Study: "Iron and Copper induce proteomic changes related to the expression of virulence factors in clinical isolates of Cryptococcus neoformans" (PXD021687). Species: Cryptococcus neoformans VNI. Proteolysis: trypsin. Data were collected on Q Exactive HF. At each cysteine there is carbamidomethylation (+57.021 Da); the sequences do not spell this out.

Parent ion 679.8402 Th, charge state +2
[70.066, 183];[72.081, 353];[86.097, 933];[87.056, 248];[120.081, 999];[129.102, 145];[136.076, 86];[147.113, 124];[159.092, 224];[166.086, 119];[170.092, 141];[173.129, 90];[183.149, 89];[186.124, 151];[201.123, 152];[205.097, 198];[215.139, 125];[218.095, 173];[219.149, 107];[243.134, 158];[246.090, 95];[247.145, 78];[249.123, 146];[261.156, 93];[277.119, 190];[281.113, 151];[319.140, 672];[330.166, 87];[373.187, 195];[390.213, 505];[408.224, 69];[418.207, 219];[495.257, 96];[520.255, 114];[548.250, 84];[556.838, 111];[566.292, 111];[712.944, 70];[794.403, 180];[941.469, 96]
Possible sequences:
- FGNVFLDASFNK (confidence 99%)
Modifications: none; Molecular formula: C64H91N15O18; Monoisotopic mass: 1357.6667 Da; Error: -0.6 ppm; Share of listed intensity explained: 65%; Observed mass: 1357.666 Da; Residues whose order the peaks leave open: F1-G2, L6-D7
What each peak is: 72.081 (imm V); 86.097 (imm L/I); 87.056 (imm N); 120.081 (imm F); 129.102 (y1-H2O); 147.113 (y1); 205.097 (b2); 219.149 (int(VF-CO)); 247.145 (int(VF)); 261.156 (y2); 319.140 (b3); 390.213 (y3-H2O); 408.224 (y3); 418.207 (b4); 495.257 (y4); 548.250 (b5-NH3); 566.292 (y5); 794.403 (y7); 941.469 (y8)